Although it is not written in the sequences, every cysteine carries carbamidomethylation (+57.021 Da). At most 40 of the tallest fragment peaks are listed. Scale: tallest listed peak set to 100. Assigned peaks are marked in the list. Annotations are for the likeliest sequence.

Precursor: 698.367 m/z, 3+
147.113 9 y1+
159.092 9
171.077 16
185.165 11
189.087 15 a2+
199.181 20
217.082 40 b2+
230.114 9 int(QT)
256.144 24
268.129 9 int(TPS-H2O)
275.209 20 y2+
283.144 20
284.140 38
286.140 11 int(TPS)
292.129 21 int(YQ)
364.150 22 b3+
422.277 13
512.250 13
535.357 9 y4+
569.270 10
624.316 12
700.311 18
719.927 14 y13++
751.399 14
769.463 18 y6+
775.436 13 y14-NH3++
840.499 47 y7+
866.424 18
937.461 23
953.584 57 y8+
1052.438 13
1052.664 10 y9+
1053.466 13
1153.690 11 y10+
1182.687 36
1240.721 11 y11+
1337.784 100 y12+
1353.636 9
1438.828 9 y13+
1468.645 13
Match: TDFYQTPSTVIASFFLKK (very high, 98%)
Modified residues: none | Elemental formula: C100H149N21O28 | Explained intensity: 57% | Cleavages seen: 13 of 17 | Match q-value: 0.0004 | Neutral mass: 2092.079 Da

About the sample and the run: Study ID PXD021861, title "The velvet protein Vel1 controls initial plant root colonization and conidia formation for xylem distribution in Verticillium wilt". Sample from Verticillium dahliae JR2. The sample: strain: JR2; material: mycelium; medium: potato dextrose medium; time: 72 h growth; extract: GFP-Trap affinity pull-down. The protein sample was treated with trypsin for digestion. What were the spectra measured on? Q Exactive HF. Processing: isotope clusters collapsed and converted to charge 1; other peaks left as measured.